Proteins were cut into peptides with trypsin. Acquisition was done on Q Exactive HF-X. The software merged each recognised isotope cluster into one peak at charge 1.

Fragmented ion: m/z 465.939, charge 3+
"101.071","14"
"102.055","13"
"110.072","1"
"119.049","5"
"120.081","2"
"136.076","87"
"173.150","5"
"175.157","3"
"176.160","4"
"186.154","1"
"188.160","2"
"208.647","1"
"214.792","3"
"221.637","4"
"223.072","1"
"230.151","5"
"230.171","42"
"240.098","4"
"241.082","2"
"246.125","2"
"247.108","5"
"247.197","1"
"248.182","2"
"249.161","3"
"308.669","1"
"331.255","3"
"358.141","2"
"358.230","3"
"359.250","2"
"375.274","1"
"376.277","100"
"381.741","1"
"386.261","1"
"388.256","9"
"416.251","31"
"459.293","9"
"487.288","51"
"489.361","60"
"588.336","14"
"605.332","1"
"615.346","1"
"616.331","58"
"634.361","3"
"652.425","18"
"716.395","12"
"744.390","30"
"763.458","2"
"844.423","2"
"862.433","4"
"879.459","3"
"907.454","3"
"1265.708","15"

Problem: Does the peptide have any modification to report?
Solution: Yes. Present: a TMT 6/10/11-plex tag on the N-terminus and a TMT 6/10/11-plex tag on K7.

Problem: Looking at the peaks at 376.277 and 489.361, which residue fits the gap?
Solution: The spacing of 113.084 matches leucine or isoleucine (L/I), whose residue mass is 113.084.

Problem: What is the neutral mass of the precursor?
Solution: It comes to 1394.795 Da, via (m/z − 1.00728) × 3.

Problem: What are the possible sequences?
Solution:
- (tmt)-WAEQYLK(tmt)	confident

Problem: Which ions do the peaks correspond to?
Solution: 376.277 (y1) | 136.076 (immonium Y) | 489.361 (y2) | 616.331 (b3) | 487.288 (b2) | 230.171 (intact tag) | 416.251 (b1) | 744.390 (b4) | 652.425 (y3) | 101.071 (immonium Q) | 588.336 (a3) | 102.055 (immonium E) | 716.395 (a4) | 388.256 (a1) | 459.293 (a2) | 879.459 (a5) | 907.454 (b5) | 359.250 (y1-NH3) | 763.458 (y4-NH3)

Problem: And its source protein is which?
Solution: Endoplasmic reticulum resident protein 29 (ERP29, P30040), residues 198 to 204.